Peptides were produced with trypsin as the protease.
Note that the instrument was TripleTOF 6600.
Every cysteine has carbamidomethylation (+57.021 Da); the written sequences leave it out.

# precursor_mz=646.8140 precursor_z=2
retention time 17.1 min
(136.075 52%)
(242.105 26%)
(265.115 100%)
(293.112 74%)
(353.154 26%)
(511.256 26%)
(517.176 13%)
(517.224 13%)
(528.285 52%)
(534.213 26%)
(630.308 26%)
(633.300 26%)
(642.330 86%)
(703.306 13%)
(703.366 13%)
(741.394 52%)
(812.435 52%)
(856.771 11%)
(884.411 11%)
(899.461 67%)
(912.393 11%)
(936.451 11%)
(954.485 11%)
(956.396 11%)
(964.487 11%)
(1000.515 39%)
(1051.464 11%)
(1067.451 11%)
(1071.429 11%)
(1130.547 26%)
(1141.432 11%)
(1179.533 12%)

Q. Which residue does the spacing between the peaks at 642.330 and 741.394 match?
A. Subtraction gives 99.064, which matches the residue mass of valine (V) (99.068).

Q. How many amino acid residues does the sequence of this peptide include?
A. Residues: 11.

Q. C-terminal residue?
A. Arginine [R].

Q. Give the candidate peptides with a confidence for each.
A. YETSAVNPQQR
Posterior probability: 99%

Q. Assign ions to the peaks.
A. 265.12 -> a2, 642.33 -> y5, 293.11 -> b2, 899.46 -> y8, 136.08 -> Imm-Y, 528.29 -> y4, 741.39 -> y6, 812.44 -> y7, 1000.52 -> y9, 511.26 -> y4-NH3, 534.21 -> b5-H2O